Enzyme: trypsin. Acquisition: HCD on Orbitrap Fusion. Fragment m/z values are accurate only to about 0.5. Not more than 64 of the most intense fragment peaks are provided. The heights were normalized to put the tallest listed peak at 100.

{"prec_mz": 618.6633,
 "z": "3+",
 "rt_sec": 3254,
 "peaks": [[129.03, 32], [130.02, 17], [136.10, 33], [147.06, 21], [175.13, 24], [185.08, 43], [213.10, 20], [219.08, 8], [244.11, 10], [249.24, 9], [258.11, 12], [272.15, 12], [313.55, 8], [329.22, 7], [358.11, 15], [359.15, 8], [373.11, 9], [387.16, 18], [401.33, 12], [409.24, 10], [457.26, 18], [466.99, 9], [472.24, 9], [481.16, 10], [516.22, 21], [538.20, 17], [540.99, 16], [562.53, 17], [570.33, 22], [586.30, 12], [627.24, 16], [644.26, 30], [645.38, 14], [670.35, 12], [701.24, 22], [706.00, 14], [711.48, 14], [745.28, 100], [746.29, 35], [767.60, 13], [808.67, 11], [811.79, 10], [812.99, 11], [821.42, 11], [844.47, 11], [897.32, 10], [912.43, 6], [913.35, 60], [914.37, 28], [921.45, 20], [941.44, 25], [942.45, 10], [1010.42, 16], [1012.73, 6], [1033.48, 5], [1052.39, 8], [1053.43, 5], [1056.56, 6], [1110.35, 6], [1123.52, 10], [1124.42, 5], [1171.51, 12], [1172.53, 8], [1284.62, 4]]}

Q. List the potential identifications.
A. IVYGHIDDPVTQEIVR - confident, 99%

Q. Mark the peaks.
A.
* 136.10 = imm. Y
* 175.13 = y1
* 185.08 = a2
* 213.10 = b2
* 358.11 = b3-18
* 373.11 = y6(2+)
* 387.16 = y3
* 457.26 = b8(2+)
* 516.22 = y4
* 570.33 = b5
* 586.30 = y10(2+)
* 627.24 = y5-17
* 644.26 = y5
* 645.38 = y5 iso1
* 711.48 = y12(2+)
* 745.28 = y6
* 746.29 = y6 iso1
* 821.42 = y14(2+)
* 844.47 = y7
* 913.35 = b8
* 914.37 = b8 iso1
* 941.44 = y8
* 942.45 = y8 iso1
* 1010.42 = b9
* 1056.56 = y9
* 1171.51 = y10
* 1172.53 = y10 iso1
* 1284.62 = y11

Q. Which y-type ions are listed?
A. y1, y3, y4, y5, y6, y7, y8, y9, y10, y11, y12 and y14.

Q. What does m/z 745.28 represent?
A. The m/z 745.28 peak is y6, meaning the last 6 residues (TQEIVR), charge 1+.

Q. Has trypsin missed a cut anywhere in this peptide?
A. Count: 0.